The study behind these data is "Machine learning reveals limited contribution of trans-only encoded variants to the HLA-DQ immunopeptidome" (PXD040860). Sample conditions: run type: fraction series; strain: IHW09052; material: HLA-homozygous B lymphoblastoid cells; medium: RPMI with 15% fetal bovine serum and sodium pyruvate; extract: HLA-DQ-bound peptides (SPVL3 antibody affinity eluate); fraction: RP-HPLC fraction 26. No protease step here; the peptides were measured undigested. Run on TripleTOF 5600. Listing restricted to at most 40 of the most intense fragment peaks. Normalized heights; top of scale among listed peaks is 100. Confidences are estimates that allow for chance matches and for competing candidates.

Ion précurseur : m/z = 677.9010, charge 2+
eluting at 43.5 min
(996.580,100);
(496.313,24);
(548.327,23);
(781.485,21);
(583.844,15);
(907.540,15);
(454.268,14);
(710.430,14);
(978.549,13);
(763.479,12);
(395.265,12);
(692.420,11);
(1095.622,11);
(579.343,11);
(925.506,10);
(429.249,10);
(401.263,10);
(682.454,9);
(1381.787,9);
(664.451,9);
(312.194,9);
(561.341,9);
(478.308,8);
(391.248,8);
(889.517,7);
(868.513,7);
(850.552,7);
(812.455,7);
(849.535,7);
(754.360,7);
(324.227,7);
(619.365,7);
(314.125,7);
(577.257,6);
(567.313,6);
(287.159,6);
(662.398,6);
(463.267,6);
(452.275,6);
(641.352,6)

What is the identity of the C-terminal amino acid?
V, that is, valine.

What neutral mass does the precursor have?
(m/z − 1.00728) × 2 = 1353.787 Da.

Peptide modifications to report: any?
No reportable modification.

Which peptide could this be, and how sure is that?
TPIIATLASGAVAAV
Chance of being right: 0.99

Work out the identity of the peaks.
b3 312.194
internal-PII 324.227
internal-PIIA 395.265
b5-H2O 478.308
b5 496.313
b6-H2O 579.343
a7 682.454
b7-H2O 692.420
b7 710.430
b8-H2O 763.479
b8 781.485
b9 868.513
b10-H2O 907.540
b10 925.506
b11-H2O 978.549
b11 996.580
b12 1095.622

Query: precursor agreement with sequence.
Calculated m/z 677.9007 implies an error of +0.5 ppm.

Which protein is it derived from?
High affinity cationic amino acid transporter 1 (SLC7A1, P30825), residues 384 to 398.